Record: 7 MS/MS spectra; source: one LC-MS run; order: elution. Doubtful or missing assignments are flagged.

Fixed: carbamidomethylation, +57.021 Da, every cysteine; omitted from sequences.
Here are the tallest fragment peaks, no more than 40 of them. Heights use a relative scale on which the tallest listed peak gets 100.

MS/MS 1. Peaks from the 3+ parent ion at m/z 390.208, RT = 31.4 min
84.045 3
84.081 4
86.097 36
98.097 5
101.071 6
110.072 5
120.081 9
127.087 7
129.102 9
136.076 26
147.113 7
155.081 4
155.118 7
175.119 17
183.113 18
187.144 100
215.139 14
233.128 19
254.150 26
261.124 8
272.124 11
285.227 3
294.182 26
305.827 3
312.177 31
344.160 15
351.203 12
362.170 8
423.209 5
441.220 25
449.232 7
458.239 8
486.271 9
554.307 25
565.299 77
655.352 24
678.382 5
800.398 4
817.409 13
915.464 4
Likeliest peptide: [Delta:H(2)C(2)]-VGAPYTLEHR
Probability: 85%
Could also be: none close
Peak labels:
* 84.045 = immonium E-H2O
* 86.097 = immonium L/I
* 98.097 = a1
* 110.072 = immonium H
* 136.076 = immonium Y
* 155.118 = a2
* 175.119 = y1
* 183.113 = b2
* 187.144 = internal TL-CO
* 215.139 = internal TL
* 233.128 = internal PY-CO
* 254.150 = b3
* 261.124 = internal PY
* 305.827 = y7+++
* 312.177 = y2
* 344.160 = internal PYT-H2O
* 351.203 = b4
* 362.170 = internal PYT
* 423.209 = y3-H2O
* 441.220 = y3
* 449.232 = y7-H2O++
* 458.239 = y7++
* 554.307 = y4
* 655.352 = y5
* 800.398 = y6-H2O
* 915.464 = y7

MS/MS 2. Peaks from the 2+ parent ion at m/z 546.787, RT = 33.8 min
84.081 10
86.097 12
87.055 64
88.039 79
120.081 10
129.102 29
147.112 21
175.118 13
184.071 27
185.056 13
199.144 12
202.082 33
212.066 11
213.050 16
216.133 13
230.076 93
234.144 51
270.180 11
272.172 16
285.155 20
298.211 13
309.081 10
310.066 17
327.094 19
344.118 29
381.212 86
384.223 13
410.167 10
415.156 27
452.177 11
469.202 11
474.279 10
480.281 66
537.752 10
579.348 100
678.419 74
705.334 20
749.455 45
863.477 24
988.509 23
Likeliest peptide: NDNAVVVFSK
Probability: 99%
Could also be: none close
Peak labels:
* 84.081 = immonium K-NH3
* 87.055 = a1
* 88.039 = immonium D
* 120.081 = immonium F
* 129.102 = y1-H2O
* 147.112 = y1
* 199.144 = internal VV
* 202.082 = a2
* 212.066 = b2-H2O
* 213.050 = b2-NH3
* 216.133 = y2-H2O
* 230.076 = b2
* 234.144 = y2
* 270.180 = internal AVV
* 285.155 = internal NAV
* 298.211 = internal VVV
* 327.094 = b3-NH3
* 344.118 = b3
* 381.212 = y3
* 384.223 = internal NAVV
* 415.156 = b4
* 480.281 = y4
* 579.348 = y5
* 678.419 = y6
* 749.455 = y7

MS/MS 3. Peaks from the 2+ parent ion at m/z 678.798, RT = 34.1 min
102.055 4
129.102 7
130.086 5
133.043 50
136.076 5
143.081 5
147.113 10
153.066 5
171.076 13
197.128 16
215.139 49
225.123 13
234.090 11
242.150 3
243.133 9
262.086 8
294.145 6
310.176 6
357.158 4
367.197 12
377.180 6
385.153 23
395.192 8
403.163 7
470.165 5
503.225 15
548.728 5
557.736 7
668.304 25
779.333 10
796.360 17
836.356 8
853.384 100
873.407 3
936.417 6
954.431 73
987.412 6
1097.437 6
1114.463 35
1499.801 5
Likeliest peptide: ELCTGQN[Ammonia-loss]GFGYK
Probability: 70%
Could also be: none close
Peak labels:
* 102.055 = a1
* 129.102 = y1-H2O
* 130.086 = y1-NH3
* 133.043 = immonium C(cam)
* 136.076 = immonium Y
* 147.113 = y1
* 215.139 = a2
* 225.123 = b2-H2O
* 234.090 = internal CT-CO
* 243.133 = b2
* 262.086 = internal CT
* 310.176 = y2
* 367.197 = y3
* 385.153 = b3-H2O
* 403.163 = b3
* 548.728 = y10-H2O++
* 557.736 = y10++
* 668.304 = y6
* 779.333 = y7-NH3
* 796.360 = y7
* 836.356 = y8-NH3
* 853.384 = y8
* 936.417 = y9-H2O
* 954.431 = y9
* 1097.437 = y10-NH3
* 1114.463 = y10

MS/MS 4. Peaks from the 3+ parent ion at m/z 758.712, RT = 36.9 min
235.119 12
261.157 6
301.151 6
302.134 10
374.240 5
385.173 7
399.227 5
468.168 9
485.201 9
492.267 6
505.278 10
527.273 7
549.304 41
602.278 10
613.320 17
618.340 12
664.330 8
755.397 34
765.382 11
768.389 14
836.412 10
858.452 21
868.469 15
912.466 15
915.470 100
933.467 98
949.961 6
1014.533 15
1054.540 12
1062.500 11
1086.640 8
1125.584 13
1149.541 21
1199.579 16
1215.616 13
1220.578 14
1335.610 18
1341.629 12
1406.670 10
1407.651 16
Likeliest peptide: AAPHGAIHLADASEPATDGPTKF
Probability: 99%
Could also be: none close
Peak labels:
* 235.119 = internal PH
* 385.173 = internal ASEP
* 549.304 = y5
* 602.278 = y12-NH3++
* 613.320 = internal PHGAIH
* 618.340 = b7
* 664.330 = y6
* 755.397 = b8
* 765.382 = y7
* 836.412 = y8
* 868.469 = b9
* 915.470 = y9-H2O
* 933.467 = y9
* 1054.540 = b11
* 1062.500 = y10
* 1125.584 = b12
* 1149.541 = y11
* 1220.578 = y12
* 1335.610 = y13
* 1341.629 = b14
* 1406.670 = y14

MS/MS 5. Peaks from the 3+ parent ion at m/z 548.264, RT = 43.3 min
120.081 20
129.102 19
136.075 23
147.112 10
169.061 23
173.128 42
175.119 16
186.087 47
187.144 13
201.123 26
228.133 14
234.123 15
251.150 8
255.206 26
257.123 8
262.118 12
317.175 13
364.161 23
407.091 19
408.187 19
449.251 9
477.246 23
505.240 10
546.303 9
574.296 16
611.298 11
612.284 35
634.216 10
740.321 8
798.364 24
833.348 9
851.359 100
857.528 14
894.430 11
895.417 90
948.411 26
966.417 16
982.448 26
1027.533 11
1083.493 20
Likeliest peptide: GQINFTSPWGGAHN[Deamidated]R
Probability: 95%
Could also be: none close
Peak labels:
* 120.081 = immonium F
* 169.061 = b2-NH3
* 175.119 = y1
* 186.087 = b2
* 612.284 = y6
* 798.364 = y7
* 895.417 = y8
* 982.448 = y9
* 1083.493 = y10

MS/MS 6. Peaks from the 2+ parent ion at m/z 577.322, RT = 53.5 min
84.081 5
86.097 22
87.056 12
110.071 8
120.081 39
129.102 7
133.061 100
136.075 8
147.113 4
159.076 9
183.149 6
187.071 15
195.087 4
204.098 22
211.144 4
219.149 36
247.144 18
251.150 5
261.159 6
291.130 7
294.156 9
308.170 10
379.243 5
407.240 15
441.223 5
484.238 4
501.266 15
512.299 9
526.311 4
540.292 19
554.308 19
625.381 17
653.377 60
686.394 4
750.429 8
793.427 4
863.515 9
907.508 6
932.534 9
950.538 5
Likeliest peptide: VFVGHLPISAN
Probability: 99%
Could also be: none close
Peak labels:
* 86.097 = immonium L/I
* 87.056 = immonium N
* 110.071 = immonium H
* 120.081 = immonium F
* 133.061 = y1
* 159.076 = internal SA
* 183.149 = internal LP-CO
* 187.071 = y2-NH3
* 195.087 = internal GH
* 204.098 = y2
* 211.144 = internal LP
* 219.149 = a2
* 247.144 = b2
* 251.150 = internal HL
* 291.130 = y3
* 294.156 = internal VGH
* 308.170 = internal GHL
* 407.240 = internal VGHL
* 441.223 = internal FVGH
* 484.238 = y5-NH3
* 501.266 = y5
* 512.299 = a5
* 540.292 = b5
* 625.381 = a6
* 653.377 = b6
* 750.429 = b7
* 863.515 = b8
* 932.534 = b9-H2O
* 950.538 = b9

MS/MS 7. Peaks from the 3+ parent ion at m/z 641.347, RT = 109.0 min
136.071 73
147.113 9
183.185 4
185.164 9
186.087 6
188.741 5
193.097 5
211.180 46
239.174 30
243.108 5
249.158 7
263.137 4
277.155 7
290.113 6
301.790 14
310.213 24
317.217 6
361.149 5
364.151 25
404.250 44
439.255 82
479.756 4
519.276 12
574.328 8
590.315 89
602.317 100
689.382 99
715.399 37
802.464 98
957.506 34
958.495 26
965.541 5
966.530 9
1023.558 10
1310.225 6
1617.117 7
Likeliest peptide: [Delta:H(2)C(2)]-VLAEYLANGYLVADSGLK
Probability: 90%
Could also be: none close
Peak labels:
* 147.113 = y1
* 186.087 = internal AN
* 211.180 = a2
* 239.174 = b2
* 243.108 = internal ANG
* 249.158 = internal YL-CO
* 277.155 = internal YL
* 310.213 = b3
* 317.217 = y3
* 364.151 = internal AEY
* 404.250 = y4
* 439.255 = b4
* 519.276 = y5
* 590.315 = y6
* 602.317 = b5
* 689.382 = y7
* 715.399 = b6
* 802.464 = y8
* 957.506 = b9

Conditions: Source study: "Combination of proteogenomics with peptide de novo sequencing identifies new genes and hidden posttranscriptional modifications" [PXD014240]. Material from Sordaria macrospora was analysed. The sample: strain: R19027 (wild type); genotype: wild type; genome: PRJNA391581; material: mycelium; time: 7 days; medium: BMM liquid medium; method: trypsin digestion, pH 8. The digesting enzyme was trypsin.